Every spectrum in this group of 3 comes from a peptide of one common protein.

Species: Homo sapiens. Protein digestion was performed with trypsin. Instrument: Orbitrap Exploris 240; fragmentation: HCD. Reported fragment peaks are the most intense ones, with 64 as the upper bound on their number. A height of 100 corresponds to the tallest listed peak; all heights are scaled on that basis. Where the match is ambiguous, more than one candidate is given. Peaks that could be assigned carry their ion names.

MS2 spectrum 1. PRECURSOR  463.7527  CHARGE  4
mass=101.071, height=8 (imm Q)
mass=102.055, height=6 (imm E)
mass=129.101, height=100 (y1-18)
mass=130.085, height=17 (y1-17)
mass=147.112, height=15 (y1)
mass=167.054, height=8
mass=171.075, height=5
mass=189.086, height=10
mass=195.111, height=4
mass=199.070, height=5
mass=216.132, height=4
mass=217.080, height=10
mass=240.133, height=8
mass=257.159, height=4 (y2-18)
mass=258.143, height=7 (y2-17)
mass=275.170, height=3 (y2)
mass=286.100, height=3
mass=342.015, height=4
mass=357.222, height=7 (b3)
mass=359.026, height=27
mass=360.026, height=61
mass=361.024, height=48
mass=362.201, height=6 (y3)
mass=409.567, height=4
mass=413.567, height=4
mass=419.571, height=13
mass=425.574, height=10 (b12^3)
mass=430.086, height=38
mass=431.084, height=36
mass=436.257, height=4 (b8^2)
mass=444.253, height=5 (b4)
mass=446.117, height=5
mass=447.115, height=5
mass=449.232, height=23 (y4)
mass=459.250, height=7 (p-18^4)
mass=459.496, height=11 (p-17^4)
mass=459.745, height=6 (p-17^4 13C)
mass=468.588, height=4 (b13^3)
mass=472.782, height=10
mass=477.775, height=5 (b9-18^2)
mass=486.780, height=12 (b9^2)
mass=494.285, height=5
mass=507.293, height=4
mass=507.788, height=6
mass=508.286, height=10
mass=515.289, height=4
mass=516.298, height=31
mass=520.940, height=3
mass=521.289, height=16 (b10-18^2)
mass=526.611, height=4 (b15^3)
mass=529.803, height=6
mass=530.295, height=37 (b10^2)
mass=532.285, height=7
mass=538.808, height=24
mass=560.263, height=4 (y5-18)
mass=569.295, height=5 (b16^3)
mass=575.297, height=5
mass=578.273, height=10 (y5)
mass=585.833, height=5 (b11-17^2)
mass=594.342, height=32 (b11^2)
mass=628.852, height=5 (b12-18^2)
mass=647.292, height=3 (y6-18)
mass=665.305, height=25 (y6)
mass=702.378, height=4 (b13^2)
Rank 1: RLSSLRASTSKSESSQK (prob. 99%)

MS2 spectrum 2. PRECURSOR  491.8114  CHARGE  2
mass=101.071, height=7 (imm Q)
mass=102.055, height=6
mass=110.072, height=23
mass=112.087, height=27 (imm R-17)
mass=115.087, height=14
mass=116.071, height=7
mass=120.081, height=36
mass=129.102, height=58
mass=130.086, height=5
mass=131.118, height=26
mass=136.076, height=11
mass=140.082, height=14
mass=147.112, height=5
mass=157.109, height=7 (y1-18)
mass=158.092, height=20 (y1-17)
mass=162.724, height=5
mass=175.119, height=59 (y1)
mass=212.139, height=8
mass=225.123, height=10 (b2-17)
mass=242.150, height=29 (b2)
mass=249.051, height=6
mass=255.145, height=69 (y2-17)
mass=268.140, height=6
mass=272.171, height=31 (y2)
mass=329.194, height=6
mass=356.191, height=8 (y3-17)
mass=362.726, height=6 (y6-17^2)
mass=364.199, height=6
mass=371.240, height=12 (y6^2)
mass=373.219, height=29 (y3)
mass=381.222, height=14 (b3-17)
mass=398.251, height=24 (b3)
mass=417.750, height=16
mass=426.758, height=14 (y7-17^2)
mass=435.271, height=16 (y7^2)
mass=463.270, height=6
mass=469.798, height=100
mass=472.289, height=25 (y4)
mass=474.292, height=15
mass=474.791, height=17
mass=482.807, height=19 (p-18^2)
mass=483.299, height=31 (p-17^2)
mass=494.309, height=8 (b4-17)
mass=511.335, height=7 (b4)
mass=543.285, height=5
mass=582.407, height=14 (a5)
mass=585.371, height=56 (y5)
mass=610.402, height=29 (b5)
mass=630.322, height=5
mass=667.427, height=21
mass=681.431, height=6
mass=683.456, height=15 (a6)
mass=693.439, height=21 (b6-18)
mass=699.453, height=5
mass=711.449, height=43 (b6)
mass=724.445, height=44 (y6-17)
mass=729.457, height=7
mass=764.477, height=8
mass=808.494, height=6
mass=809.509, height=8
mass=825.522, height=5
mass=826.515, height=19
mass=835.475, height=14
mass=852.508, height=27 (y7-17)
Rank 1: IQRLVTPR (prob. 99%)

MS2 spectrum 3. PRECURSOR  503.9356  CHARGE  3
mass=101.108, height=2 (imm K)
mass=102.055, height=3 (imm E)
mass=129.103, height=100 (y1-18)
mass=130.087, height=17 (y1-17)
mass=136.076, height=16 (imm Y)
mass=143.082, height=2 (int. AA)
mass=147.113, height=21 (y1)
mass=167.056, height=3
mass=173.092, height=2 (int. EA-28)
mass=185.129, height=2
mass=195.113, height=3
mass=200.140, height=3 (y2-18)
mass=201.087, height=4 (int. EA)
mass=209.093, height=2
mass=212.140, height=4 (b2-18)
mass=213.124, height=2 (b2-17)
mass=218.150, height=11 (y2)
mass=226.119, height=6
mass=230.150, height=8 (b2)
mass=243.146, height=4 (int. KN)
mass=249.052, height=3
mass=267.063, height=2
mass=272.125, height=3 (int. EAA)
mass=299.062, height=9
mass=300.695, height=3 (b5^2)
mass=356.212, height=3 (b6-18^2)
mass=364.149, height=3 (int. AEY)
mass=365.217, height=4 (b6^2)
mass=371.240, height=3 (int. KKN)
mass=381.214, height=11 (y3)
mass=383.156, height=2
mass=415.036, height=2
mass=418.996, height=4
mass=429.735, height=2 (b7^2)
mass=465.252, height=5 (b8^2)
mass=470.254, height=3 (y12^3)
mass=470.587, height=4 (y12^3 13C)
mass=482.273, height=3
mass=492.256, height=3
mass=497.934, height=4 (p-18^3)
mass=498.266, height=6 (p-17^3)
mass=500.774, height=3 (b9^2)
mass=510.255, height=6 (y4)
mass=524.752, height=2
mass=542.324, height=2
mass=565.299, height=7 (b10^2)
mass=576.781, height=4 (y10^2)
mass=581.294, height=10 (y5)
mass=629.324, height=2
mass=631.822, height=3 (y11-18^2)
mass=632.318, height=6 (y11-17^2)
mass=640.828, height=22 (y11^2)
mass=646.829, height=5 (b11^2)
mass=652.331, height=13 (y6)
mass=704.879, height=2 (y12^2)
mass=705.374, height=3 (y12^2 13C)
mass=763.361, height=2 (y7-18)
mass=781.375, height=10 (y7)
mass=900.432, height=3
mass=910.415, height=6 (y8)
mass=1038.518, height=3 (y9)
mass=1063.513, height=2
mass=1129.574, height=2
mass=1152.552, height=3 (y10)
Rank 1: TKKNKEEAAEYAK (prob. 99%)

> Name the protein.
Small ribosomal subunit protein eS6 (RPS6, P62753).

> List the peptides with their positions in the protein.
IQRLVTPR (176-183), TKKNKEEAAEYAK (199-211), RLSSLRASTSKSESSQK (233-249).

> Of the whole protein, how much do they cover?
38 of 249 residues; coverage 15%.